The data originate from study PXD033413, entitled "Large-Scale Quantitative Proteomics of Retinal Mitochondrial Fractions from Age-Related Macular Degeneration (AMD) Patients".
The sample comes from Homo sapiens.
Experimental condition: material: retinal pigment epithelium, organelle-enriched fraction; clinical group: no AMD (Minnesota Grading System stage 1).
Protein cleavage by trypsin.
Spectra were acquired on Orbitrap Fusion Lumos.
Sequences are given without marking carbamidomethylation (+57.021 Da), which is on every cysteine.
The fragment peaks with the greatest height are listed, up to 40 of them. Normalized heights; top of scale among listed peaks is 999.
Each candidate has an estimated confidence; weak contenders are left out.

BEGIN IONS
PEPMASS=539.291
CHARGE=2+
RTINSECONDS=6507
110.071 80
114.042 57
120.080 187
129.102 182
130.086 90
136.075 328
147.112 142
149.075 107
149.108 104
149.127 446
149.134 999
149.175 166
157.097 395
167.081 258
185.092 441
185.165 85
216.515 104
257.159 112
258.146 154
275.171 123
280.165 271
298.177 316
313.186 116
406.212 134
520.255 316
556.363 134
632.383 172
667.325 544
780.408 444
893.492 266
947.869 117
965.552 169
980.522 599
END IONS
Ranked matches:
* PSLLFNMQK | 99%
Bonds covered: 8 of 8
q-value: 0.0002
From protein: Protein EFR3 homolog A (EFR3A, Q14156)
Position in protein: 199-207
Precursor neutral mass: 1076.567 Da
Residues whose order the peaks leave open: none
Peak annotations:
120.08,imm. F
129.10,y1-H2O+
130.09,y1-NH3+
147.11,y1+
157.10,a2+
167.08,b2-H2O+
185.09,b2+
257.16,y2-H2O+
258.15,y2-NH3+
275.17,y2+
280.17,b3-H2O+
298.18,b3+
406.21,y3+
520.26,y4+
667.33,y5+
780.41,y6+
893.49,y7+
980.52,y8+